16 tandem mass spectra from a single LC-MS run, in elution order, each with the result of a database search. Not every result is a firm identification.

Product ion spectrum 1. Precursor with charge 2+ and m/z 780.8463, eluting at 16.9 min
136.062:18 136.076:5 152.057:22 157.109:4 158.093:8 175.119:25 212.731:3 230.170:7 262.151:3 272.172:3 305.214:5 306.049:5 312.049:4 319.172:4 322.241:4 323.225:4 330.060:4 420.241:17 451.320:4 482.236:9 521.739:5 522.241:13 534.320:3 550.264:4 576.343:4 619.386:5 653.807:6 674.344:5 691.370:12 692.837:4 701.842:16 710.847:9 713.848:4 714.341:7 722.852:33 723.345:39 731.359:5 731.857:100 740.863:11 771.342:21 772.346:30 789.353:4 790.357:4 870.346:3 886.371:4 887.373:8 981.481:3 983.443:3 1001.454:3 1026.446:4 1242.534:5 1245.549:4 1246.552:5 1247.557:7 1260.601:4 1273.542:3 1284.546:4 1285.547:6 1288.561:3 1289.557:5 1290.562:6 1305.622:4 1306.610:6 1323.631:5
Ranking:
1) [TMTpro]-DRDGYS[Phospho]YGSR selected as M+1: fairly confident, 90%
Annotated peaks:
- imm Y, 136.076
- y1-H2O, 157.109
- y1-NH3, 158.093
- y1, 175.119
- y2, 262.151
- tag ion, 305.214
- y3, 319.172
- b1, 420.241
- y4, 482.236
- y9-H3PO4++, 521.739
- y9-H3PO4++ isotope, 522.241
- b2, 576.343
- b3-NH3, 674.344
- b3, 691.370
- parent-H3PO4++, 731.359
- parent-H3PO4++ isotope, 731.857
- parent-H2O++, 771.342
- y8-H3PO4, 886.371
- y8-H3PO4 isotope, 887.373

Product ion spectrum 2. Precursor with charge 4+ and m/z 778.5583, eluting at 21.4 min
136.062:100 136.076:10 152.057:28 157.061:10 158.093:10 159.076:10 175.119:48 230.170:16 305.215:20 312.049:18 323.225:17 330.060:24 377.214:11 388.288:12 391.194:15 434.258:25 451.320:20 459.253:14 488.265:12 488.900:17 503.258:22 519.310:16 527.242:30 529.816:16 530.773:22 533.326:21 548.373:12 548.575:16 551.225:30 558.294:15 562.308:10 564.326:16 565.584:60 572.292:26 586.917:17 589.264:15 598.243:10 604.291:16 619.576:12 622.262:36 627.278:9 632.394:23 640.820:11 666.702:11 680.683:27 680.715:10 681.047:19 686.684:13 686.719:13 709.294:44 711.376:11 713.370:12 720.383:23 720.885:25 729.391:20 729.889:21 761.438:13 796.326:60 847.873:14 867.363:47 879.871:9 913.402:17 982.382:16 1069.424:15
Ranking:
1) [TMTpro]-RYESYGM[Oxidation]HS[Phospho]DDDANSDASSAC[Carbamidomethyl]SER selected as M+1: fairly confident, 95%
Annotated peaks:
- imm Y, 136.076
- y1-NH3, 158.093
- y1, 175.119
- tag ion, 305.215
- b3++, 377.214
- y3, 391.194
- b6++, 530.773
- y4, 551.225
- b7++, 604.291
- b12+++, 619.576
- y5, 622.262
- y6, 709.294
- y7, 796.326
- y8, 867.363
- b12-H3PO4++, 879.871
- y9, 982.382
- y10, 1069.424

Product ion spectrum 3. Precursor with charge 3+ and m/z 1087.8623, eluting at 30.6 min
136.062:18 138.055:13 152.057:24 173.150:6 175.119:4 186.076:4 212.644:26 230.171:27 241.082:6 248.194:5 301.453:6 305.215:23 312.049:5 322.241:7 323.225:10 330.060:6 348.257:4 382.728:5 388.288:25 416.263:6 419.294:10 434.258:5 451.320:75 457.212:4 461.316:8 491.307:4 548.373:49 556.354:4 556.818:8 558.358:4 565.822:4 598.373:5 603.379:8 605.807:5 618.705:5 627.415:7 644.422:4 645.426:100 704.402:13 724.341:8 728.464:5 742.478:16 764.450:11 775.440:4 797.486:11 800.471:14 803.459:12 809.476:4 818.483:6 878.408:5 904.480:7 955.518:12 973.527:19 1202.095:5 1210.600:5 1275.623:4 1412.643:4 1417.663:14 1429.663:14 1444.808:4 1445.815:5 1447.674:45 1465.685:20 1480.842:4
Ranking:
1) [TMTpro]-RSSS[Phospho]AENQEGDPGTDK[TMTpro]ST[Phospho]PPK[TMTpro] selected as M+1: doubtful, 25%
2) [TMTpro]-RS[Phospho]SSAENQEGDPGTDK[TMTpro]ST[Phospho]PPK[TMTpro] selected as M+1: doubtful, 20%
3) [TMTpro]-RSS[Phospho]SAENQEGDPGTDK[TMTpro]ST[Phospho]PPK[TMTpro] selected as M+1: doubtful, 20%
Same sequence; the site is what is uncertain.
Annotated peaks, assuming the first:
- tag ion, 305.215
- y1, 451.320
- b1, 461.316
- y2, 548.373
- y3-H2O, 627.415
- y3, 645.426
- b4-H3PO4, 704.402
- b11-H3PO4++, 724.341
- y4-H3PO4, 728.464
- b5-H3PO4, 775.440
- int. PGTDK[TMTpro], 803.459
- y10-H3PO4++, 809.476
- b6-H3PO4, 904.480
- b9-H3PO4, 1275.623
- b11-H3PO4, 1447.674

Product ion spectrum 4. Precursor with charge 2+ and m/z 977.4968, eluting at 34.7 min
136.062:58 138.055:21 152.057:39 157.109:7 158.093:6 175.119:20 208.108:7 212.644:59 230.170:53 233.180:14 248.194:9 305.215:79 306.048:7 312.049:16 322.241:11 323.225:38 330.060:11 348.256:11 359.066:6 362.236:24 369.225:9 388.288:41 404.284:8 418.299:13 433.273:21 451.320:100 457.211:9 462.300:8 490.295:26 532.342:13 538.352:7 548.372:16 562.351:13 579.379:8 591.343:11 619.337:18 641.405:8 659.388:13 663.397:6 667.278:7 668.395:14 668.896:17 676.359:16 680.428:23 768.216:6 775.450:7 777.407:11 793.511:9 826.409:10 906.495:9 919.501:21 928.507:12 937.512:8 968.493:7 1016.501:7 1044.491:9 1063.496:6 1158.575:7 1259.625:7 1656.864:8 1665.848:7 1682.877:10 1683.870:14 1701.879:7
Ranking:
1) [TMTpro]-GQEGTS[Phospho]SEITQK[TMTpro] selected as M+1: tentative, 60%
2) [TMTpro]-GQEGTSS[Phospho]EITQK[TMTpro] selected as M+1: tentative, 40%
Same sequence; the site is what is uncertain.
Annotated peaks, assuming the first:
- tag ion, 305.215
- b1, 362.236
- y1, 451.320
- a2, 462.300
- b2, 490.295
- y2-NH3, 562.351
- y2, 579.379
- a3, 591.343
- b3, 619.337
- y3-NH3, 663.397
- b4, 676.359
- y3, 680.428
- b5, 777.407
- y4, 793.511
- y7-H2O, 1158.575
- y8-H2O, 1259.625

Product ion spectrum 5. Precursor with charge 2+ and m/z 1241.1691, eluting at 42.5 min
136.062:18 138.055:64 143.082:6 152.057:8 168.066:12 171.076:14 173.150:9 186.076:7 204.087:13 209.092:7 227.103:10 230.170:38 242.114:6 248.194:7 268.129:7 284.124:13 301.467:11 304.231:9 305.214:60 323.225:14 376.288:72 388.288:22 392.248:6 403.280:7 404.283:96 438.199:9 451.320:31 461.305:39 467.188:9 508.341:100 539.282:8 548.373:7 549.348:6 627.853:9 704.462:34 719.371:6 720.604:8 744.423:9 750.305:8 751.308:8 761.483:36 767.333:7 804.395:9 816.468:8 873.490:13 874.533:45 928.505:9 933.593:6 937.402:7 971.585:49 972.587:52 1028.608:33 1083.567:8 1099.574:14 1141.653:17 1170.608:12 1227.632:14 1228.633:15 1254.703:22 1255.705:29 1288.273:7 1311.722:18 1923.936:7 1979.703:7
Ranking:
1) [TMTpro]-VGP[Oxidation]P[Oxidation]GPSGNAGP[Oxidation]P[Oxidation]GPP[Oxidation]GPVGK[TMTpro]: leaning, 70%
Annotated peaks:
- int. GP[Oxidation]-CO, 143.082
- int. GP[Oxidation], 171.076
- int. P[Oxidation]P[Oxidation], 227.103
- int. GPS, 242.114
- int. P[Oxidation]GP, 268.129
- int. GP[Oxidation]P[Oxidation], 284.124
- tag ion, 305.214
- a1, 376.288
- b1, 404.283
- int. P[Oxidation]GPP[Oxidation]G, 438.199
- y1, 451.320
- b2, 461.305
- y2, 508.341
- y10++, 627.853
- y4, 704.462
- b5, 744.423
- y5, 761.483
- y6, 874.533
- b7, 928.505
- y7, 971.585
- y7 isotope, 972.587
- y8, 1028.608
- b9, 1099.574
- y9, 1141.653
- b10, 1170.608
- b11, 1227.632
- b11 isotope, 1228.633
- y10, 1254.703
- y10 isotope, 1255.705
- y11, 1311.722

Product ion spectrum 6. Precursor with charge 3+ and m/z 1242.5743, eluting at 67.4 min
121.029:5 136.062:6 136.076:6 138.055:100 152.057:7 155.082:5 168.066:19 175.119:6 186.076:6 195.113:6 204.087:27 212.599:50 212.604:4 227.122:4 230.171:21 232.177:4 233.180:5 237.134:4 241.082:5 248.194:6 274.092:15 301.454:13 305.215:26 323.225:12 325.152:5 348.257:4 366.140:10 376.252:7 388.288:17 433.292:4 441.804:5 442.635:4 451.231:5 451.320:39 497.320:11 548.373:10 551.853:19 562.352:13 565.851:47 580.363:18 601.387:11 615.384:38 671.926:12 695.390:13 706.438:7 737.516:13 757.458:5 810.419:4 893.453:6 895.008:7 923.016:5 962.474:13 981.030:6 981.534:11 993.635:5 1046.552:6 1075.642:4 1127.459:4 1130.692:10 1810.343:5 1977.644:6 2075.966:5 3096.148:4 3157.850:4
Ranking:
1) [TMTpro]-K[TMTpro]QQHVISTEEGDMMETNS[Phospho]T[Phospho]DDEK[TMTpro] selected as M+1: tentative, 55%
2) [TMTpro]-K[TMTpro]QQHVISTEEGDMMET[Phospho]NST[Phospho]DDEK[TMTpro] selected as M+1: doubtful, 35%
3) [TMTpro]-K[TMTpro]QQHVISTEEGDMMET[Phospho]NS[Phospho]TDDEK[TMTpro] selected as M+1: doubtful, 10%
Same sequence; the site is what is uncertain.
Annotated peaks, assuming the first:
- tag ion, 305.215
- b2++, 433.292
- y1, 451.320
- b3++, 497.320
- y2-H2O, 562.352
- b4++, 565.851
- y2, 580.363
- b5++, 615.384
- b6++, 671.926
- y3, 695.390
- b7-H2O++, 706.438
- b1, 737.516
- b8-NH3++, 757.458
- y4, 810.419
- y5-H3PO4, 893.453
- b10++, 895.008
- b12++, 981.030
- b12++ isotope, 981.534
- b3, 993.635
- b13++, 1046.552
- b4, 1130.692

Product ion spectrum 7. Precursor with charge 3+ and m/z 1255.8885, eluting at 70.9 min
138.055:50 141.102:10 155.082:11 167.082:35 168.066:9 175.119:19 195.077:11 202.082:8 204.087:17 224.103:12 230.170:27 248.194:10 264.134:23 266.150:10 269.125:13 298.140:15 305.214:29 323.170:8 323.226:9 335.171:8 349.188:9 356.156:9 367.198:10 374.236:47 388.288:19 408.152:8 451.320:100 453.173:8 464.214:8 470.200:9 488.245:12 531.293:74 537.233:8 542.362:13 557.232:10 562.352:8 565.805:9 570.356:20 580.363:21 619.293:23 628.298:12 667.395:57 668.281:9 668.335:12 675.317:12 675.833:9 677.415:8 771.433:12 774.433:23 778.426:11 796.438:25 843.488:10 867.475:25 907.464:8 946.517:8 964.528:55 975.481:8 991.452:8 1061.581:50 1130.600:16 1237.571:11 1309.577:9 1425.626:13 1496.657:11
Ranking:
1) [TMTpro]-S[Phospho]PVSNYSEC[Carbamidomethyl]DAPGNSNSSVSIS[Phospho]PPAESEK[TMTpro] selected as M+1: fairly confident, 85%
Annotated peaks:
- int. PG, 155.082
- int. SN, 202.082
- int. PPA, 266.150
- int. PGN, 269.125
- int. PAE, 298.140
- tag ion, 305.214
- int. PGNS, 356.156
- y1, 451.320
- int. VSNY, 464.214
- int. PGNSN, 470.200
- y7++, 531.293
- int. PGNSNS, 557.232
- y2-H2O, 562.352
- y8-H3PO4++, 565.805
- b3-H3PO4, 570.356
- y2, 580.363
- y3, 667.395
- b3, 668.335
- b5-H3PO4, 771.433
- y4-H2O, 778.426
- y4, 796.438
- y5, 867.475
- y6-H2O, 946.517
- y6, 964.528
- y7, 1061.581
- y8-H3PO4, 1130.600
- b10-H3PO4, 1425.626
- b11-H3PO4, 1496.657

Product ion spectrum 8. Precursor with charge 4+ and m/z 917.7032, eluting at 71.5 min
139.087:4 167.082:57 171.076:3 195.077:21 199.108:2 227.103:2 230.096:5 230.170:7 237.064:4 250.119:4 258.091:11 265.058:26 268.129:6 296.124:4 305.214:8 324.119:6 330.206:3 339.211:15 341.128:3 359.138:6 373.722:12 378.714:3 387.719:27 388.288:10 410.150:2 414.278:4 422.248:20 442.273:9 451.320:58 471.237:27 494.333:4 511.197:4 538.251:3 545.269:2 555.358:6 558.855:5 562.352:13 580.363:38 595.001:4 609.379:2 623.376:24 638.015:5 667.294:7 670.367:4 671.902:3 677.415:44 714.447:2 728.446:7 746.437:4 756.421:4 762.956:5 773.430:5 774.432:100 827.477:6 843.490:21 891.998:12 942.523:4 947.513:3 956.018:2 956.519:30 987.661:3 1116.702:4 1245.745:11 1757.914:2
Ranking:
1) [TMTpro]-HIK[TMTpro]EEPLS[Phospho]EEEPC[Carbamidomethyl]TSTAVPS[Phospho]PEK[TMTpro] selected as M+1: confident, 99%
Annotated peaks:
- int. EP-CO, 199.108
- int. EP, 227.103
- int. PC[Carbamidomethyl]-CO, 230.096
- int. PS[Phospho]-CO, 237.064
- int. PC[Carbamidomethyl], 258.091
- int. PS[Phospho], 265.058
- tag ion, 305.214
- y3-H2O++, 330.206
- y3++, 339.211
- int. PC[Carbamidomethyl]T-H2O, 341.128
- int. PC[Carbamidomethyl]T, 359.138
- y4-H3PO4++, 373.722
- a1, 414.278
- y5-H3PO4++, 422.248
- b1, 442.273
- y1, 451.320
- y5++, 471.237
- b3++, 494.333
- b2, 555.358
- b4++, 558.855
- y2-H2O, 562.352
- y2, 580.363
- b5++, 623.376
- b6++, 671.902
- y3, 677.415
- b7++, 728.446
- y4-H3PO4, 746.437
- b8-H3PO4++, 762.956
- b9-H3PO4++, 827.477
- y5-H3PO4, 843.490
- b10-H3PO4++, 891.998
- b11-H3PO4++, 956.519
- b3, 987.661
- b4, 1116.702
- b5, 1245.745

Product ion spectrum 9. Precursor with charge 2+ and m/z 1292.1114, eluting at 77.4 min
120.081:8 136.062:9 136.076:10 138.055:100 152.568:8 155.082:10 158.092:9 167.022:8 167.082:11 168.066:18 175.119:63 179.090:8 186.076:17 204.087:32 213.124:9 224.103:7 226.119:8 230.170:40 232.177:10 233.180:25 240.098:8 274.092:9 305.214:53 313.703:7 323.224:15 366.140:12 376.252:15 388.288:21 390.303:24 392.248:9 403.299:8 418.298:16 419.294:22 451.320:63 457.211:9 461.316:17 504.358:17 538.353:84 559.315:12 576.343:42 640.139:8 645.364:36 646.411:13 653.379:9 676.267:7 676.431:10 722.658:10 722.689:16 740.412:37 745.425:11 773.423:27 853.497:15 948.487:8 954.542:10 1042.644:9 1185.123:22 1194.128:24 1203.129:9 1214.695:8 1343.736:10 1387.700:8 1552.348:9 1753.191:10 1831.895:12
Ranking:
1) [TMTpro]-RDS[Phospho]QSS[Phospho]NEFLTISDSK[TMTpro] selected as M+1: tentative, 45%
2) [TMTpro]-RDS[Phospho]QS[Phospho]SNEFLTISDSK[TMTpro] selected as M+1: doubtful, 35%
3) [TMTpro]-RDSQS[Phospho]S[Phospho]NEFLTISDSK[TMTpro] selected as M+1: doubtful, 15%
Same sequence; the site is what is uncertain.
Annotated peaks, assuming the first:
- imm F, 120.081
- tag ion, 305.214
- y1, 451.320
- b1, 461.316
- y2, 538.353
- b2-NH3, 559.315
- b2, 576.343
- b3-H3PO4, 645.364
- y3, 653.379
- y4, 740.412
- b4-H3PO4, 773.423
- y5, 853.497
- y6, 954.542
- y8, 1214.695
- y9, 1343.736

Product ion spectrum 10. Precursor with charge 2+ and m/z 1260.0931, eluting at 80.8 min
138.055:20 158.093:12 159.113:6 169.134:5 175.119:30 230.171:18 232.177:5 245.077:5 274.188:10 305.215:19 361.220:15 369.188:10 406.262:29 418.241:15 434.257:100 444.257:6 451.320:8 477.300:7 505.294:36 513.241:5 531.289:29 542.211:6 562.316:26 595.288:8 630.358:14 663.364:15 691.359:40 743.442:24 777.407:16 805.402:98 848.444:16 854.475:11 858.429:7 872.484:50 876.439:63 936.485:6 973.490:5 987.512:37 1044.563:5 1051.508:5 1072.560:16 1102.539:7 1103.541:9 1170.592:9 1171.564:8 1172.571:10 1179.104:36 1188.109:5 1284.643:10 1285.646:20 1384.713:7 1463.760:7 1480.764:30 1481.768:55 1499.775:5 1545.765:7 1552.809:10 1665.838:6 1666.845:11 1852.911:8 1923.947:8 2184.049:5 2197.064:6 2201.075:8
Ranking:
1) [TMTpro]-EAGENAPVLS[Phospho]DDELVSM[Oxidation]SVR selected as M+1: confident, 99%
Annotated peaks:
- y1-NH3, 158.093
- y1, 175.119
- int. DE, 245.077
- y2, 274.188
- tag ion, 305.215
- y3, 361.220
- a1, 406.262
- b1, 434.257
- y4-CH4SO, 444.257
- a2, 477.300
- b2, 505.294
- y5-CH4SO, 531.289
- b3, 562.316
- y5, 595.288
- y6-CH4SO, 630.358
- a4, 663.364
- b4, 691.359
- y7-CH4SO, 743.442
- a5, 777.407
- b5, 805.402
- a6, 848.444
- b6-H2O, 858.429
- y8-CH4SO, 872.484
- b6, 876.439
- y8, 936.485
- b7, 973.490
- y9-CH4SO, 987.512
- a8, 1044.563
- y9, 1051.508
- b8, 1072.560
- y10-CH4SO, 1102.539
- y10-CH4SO isotope, 1103.541

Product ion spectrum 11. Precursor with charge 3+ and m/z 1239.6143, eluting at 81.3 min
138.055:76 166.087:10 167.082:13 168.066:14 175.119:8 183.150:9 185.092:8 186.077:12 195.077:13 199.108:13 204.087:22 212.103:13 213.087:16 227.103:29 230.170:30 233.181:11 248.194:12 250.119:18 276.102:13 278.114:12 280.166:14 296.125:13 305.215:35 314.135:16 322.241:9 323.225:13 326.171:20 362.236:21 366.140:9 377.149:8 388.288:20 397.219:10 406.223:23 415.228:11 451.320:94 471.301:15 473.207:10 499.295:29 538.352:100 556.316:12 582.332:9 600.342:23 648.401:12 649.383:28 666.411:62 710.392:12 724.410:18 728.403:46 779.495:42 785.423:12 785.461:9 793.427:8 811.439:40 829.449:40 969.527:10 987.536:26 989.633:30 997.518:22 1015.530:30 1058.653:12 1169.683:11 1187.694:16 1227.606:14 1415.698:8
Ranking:
1) [TMTpro]-GHTQTWPDTSSPEVM[Oxidation]QTQVES[Phospho]PLLQSK[TMTpro] selected as M+1: fairly confident, 95%
Annotated peaks:
- int. SP-H2O, 167.082
- int. SP, 185.092
- int. PE-CO, 199.108
- int. PD, 213.087
- int. PE, 227.103
- int. M[Oxidation]Q, 276.102
- int. PDT-H2O, 296.125
- tag ion, 305.215
- int. PDT, 314.135
- int. PEV, 326.171
- b1, 362.236
- int. M[Oxidation]QT, 377.149
- b5-H2O++, 406.223
- b5++, 415.228
- y1, 451.320
- a2, 471.301
- int. PEVM[Oxidation], 473.207
- b2, 499.295
- y2, 538.352
- b3-H2O, 582.332
- b3, 600.342
- y3-H2O, 648.401
- y3-NH3, 649.383
- y3, 666.411
- b4-H2O, 710.392
- b4, 728.403
- y4, 779.495
- b5-H2O, 811.439
- b5, 829.449
- a6, 987.536
- y6, 989.633
- b6-H2O, 997.518
- b6, 1015.530
- y7-H3PO4, 1058.653
- y8-H3PO4, 1187.694
- b8, 1227.606
- b10, 1415.698

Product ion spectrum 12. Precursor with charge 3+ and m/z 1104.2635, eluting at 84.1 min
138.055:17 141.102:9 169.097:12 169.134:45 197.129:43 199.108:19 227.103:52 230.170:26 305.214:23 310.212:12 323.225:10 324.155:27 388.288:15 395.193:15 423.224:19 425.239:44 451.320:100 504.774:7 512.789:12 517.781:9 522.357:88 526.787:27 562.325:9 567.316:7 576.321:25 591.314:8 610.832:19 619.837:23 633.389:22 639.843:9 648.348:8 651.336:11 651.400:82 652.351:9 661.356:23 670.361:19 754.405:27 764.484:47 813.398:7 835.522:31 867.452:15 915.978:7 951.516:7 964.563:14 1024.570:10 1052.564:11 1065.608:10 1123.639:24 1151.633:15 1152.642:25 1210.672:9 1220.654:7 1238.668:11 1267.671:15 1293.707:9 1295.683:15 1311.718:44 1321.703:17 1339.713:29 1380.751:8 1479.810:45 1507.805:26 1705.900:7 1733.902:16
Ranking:
1) [TMTpro]-RSSTSQTVSTPAPEPVIDSTEAIEAK[TMTpro] selected as M+1: confident, 99%
Annotated peaks:
- int. PA-CO, 141.102
- int. PA, 169.097
- int. PV-CO, 169.134
- int. PV, 197.129
- int. TP, 199.108
- int. PE, 227.103
- tag ion, 305.214
- int. PVI, 310.212
- int. PEP, 324.155
- int. PAPE, 395.193
- int. PEPV, 423.224
- int. PVID, 425.239
- y1, 451.320
- b7-H2O++, 517.781
- y2, 522.357
- b7++, 526.787
- b8-H2O++, 567.316
- b8++, 576.321
- int. PAPEPV, 591.314
- b9-H2O++, 610.832
- b9++, 619.837
- y3-H2O, 633.389
- int. PEPVID, 651.336
- y3, 651.400
- b10-H2O++, 661.356
- b10++, 670.361
- b12++, 754.405
- y4, 764.484
- y5, 835.522
- b14++, 867.452
- b15++, 915.978
- b6, 951.516
- y6, 964.563
- a7, 1024.570
- b7, 1052.564
- y7, 1065.608
- a8, 1123.639
- b8, 1151.633
- y8, 1152.642
- a9, 1210.672
- b9-H2O, 1220.654
- b9, 1238.668
- y9, 1267.671
- a10, 1311.718
- b10-H2O, 1321.703
- b10, 1339.713
- y10, 1380.751
- y11, 1479.810
- b12, 1507.805
- a14, 1705.900
- b14, 1733.902

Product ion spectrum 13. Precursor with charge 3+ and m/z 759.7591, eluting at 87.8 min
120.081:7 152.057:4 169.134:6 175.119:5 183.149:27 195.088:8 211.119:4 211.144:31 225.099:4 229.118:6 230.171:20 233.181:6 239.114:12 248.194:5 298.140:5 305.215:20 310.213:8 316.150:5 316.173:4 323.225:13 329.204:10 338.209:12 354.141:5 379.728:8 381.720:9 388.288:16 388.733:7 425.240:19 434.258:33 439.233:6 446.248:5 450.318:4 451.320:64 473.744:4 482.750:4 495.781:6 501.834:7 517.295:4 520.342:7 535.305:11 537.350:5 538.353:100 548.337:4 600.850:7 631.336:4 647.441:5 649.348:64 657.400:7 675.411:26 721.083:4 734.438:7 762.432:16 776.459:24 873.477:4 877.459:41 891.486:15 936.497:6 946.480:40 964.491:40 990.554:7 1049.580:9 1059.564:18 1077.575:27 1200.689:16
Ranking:
1) [TMTpro]-EGASELVIDVIVNT[Phospho]K[TMTpro] selected as M+2: doubtful, 30%
2) [TMTpro]-EGASLEVIDVIVNT[Phospho]K[TMTpro] selected as M+2: doubtful, 20%
These differ by one swap of neighbours.
Annotated peaks, assuming the first:
- tag ion, 305.215
- b1, 434.258
- y1, 451.320
- b4-H2O, 631.336
- b4, 649.348

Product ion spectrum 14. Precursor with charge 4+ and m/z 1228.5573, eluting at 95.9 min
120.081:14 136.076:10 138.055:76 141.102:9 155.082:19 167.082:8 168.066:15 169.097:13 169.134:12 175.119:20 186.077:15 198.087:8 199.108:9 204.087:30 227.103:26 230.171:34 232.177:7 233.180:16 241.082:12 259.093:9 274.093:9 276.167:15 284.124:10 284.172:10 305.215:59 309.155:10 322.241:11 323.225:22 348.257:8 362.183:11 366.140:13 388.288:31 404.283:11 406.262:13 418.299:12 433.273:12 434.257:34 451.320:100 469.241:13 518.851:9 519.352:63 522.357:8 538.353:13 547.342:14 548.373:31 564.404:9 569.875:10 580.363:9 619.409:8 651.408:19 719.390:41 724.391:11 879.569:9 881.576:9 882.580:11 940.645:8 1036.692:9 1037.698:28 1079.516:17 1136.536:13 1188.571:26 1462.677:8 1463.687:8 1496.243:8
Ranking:
1) [TMTpro]-ELGDSSGEGPEFVEEEEEVALRS[Phospho]DS[Phospho]EGS[Phospho]DYTPGK[TMTpro]K[TMTpro]: tentative, 55%
Annotated peaks:
- imm F, 120.081
- imm Y, 136.076
- int. EGP, 284.124
- tag ion, 305.215
- a1, 406.262
- b1, 434.257
- y1, 451.320
- y4++, 519.352
- b2, 547.342
- y5++, 569.875
- y6++, 651.408
- b4, 719.390
- y3, 940.645
- y4, 1037.698
- b8, 1079.516
- b9, 1136.536

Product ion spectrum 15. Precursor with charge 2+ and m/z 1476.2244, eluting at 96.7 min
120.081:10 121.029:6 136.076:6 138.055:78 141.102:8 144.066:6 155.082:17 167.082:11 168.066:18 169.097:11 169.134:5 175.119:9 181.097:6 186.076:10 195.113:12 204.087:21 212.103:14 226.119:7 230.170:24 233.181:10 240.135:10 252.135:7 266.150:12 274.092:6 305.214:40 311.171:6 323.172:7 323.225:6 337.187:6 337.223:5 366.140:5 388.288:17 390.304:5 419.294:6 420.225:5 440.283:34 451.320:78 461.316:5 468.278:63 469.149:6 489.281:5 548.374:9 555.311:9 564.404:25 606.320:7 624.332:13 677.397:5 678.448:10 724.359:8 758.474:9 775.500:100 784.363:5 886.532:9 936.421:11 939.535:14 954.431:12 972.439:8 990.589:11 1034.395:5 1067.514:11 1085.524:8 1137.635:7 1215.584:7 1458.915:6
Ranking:
1) [TMTpro]-YSS[Phospho]C[Carbamidomethyl]STIFLDDSTVSQPNLK[TMTpro] selected as M+1: leaning, 65%
2) [TMTpro]-YSSC[Carbamidomethyl]S[Phospho]TIFLDDSTVSQPNLK[TMTpro] selected as M+1: doubtful, 15%
3) [TMTpro]-YSSC[Carbamidomethyl]ST[Phospho]IFLDDSTVSQPNLK[TMTpro] selected as M+1: doubtful, 10%
Same sequence; the site is what is uncertain.
Annotated peaks, assuming the first:
- imm F, 120.081
- imm Y, 136.076
- int. PN, 212.103
- int. QP, 226.119
- tag ion, 305.214
- a1, 440.283
- y1, 451.320
- b1, 468.278
- b2, 555.311
- y2, 564.404
- b3-H3PO4, 624.332
- y3, 678.448
- y4-NH3, 758.474
- y4, 775.500
- b4-H3PO4, 784.363
- y5-NH3, 886.532
- b6-H3PO4, 972.439
- y6, 990.589
- b7-H3PO4, 1085.524

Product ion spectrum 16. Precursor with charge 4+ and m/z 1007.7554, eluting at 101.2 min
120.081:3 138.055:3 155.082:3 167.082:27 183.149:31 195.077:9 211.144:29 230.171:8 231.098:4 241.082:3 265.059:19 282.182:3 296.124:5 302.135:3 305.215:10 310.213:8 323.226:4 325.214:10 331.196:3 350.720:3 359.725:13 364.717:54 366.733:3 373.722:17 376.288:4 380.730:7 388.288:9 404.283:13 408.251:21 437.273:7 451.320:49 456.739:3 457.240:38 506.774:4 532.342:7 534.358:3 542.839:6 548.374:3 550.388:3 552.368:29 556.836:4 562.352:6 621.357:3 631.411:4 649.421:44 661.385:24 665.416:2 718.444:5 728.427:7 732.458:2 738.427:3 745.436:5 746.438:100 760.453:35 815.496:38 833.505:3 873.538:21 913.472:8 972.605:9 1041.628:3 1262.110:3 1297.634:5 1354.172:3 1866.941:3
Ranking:
1) [TMTpro]-VQEVLVS[Phospho]AEEETEHPGNSATEALPLVPS[Phospho]PTK[TMTpro] selected as M+1: fairly confident, 95%
Annotated peaks:
- int. PG, 155.082
- int. LP-CO, 183.149
- int. LP, 211.144
- int. ET, 231.098
- int. PS[Phospho], 265.059
- int. ALP, 282.182
- int. ATE, 302.135
- tag ion, 305.215
- int. PLV, 310.213
- y3++, 325.214
- y4-H3PO4++, 359.725
- a1, 376.288
- b1, 404.283
- y5-H3PO4++, 408.251
- y1, 451.320
- y5++, 457.240
- y6++, 506.774
- b2, 532.342
- y2-H2O, 534.358
- y2, 552.368
- y3-H2O, 631.411
- y3, 649.421
- b3, 661.385
- y4-H3PO4, 718.444
- a4, 732.458
- b4, 760.453
- y5-H3PO4, 815.496
- b5, 873.538
- y5, 913.472
- b6, 972.605
- b7-H3PO4, 1041.628
- b21-H3PO4++, 1262.110
- b22-H3PO4++, 1297.634
- b23-H3PO4++, 1354.172
- b14-H3PO4, 1866.941

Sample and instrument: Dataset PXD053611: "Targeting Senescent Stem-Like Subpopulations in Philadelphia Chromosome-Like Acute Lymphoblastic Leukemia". This one is from Mus musculus. The study looks for mechanisms of therapeutic escape in CRLF2-rearranged Ph-like acute lymphoblastic leukemia patient-derived xenografts treated in vivo with the JAK inhibitor ruxolitinib. Leukemia cells harvested at five treatment timepoints from two xenograft models were combined in one TMT16 phosphoproteomics pool. The pool was fractionated, and each run is one fraction. The sample: run type: fraction series; material: leukemia cells from xenograft; health: CRLF2-rearranged Ph-like B-cell acute lymphoblastic leukemia; treatment: ruxolitinib in vivo; extract: TiO2 phosphopeptide enrichment; mixed channels: ruxolitinib 0, 3, 7, 28, 56 days in two xenograft models; fraction: 13. The digestion used trypsin. Note that the data were acquired on Q Exactive HF with HCD fragmentation.